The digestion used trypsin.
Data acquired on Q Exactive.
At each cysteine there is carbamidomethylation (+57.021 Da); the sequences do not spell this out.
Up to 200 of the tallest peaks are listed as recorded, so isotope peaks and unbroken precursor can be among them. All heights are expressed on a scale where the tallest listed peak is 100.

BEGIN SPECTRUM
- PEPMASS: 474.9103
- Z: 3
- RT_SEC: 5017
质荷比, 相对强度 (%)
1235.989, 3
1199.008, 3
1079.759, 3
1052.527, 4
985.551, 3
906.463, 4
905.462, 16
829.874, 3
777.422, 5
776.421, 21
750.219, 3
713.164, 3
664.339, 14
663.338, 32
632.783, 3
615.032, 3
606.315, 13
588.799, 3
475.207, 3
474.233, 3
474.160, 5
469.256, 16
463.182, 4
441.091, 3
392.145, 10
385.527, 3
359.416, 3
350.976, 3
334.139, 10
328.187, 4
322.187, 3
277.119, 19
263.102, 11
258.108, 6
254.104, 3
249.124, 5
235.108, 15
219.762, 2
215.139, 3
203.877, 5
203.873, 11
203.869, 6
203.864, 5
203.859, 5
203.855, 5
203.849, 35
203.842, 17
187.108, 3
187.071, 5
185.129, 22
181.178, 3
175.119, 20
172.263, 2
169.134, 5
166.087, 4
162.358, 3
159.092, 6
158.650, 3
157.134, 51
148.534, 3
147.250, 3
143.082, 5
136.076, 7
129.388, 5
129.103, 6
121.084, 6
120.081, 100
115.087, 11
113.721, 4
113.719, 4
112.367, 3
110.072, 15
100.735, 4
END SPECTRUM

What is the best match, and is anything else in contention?
LAADFEIGHFFR
Confidence: 99%
Alternative assignments: none in contention

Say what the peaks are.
{"110.07": "Imm-H", "115.09": "int AA-CO", "120.08": "Imm-F", "121.08": "Imm-F+i", "143.08": "int AA", "157.13": "a(2)", "175.12": "y(1)", "185.13": "b(2)", "187.07": "int AD", "235.11": "int DF-CO", "249.12": "int FE-CO", "258.11": "int AAD", "263.10": "int DF", "277.12": "int FE", "322.19": "y(2)", "334.14": "int ADF", "392.15": "int DFE", "463.18": "int ADFE", "469.26": "y(3)", "606.32": "y(4)", "663.34": "y(5)", "664.34": "y(5)+i", "776.42": "y(6)", "777.42": "y(6)+i", "905.46": "y(7)", "906.46": "y(7)+i", "1052.53": "y(8)"}

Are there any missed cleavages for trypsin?
Count: 0.